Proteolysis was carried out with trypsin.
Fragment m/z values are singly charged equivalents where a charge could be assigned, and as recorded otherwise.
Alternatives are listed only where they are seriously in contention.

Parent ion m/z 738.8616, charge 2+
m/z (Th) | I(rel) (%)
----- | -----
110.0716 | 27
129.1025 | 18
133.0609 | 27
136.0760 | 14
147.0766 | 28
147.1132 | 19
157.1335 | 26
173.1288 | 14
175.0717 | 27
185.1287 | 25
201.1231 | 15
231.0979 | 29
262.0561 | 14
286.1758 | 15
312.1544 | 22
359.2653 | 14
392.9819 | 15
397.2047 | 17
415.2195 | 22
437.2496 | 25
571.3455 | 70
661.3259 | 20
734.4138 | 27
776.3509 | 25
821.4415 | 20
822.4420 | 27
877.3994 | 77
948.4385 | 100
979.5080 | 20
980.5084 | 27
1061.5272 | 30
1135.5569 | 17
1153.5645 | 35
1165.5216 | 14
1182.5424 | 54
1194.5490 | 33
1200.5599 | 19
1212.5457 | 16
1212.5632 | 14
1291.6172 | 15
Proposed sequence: unidentified
Neutral mass: 1475.709 Da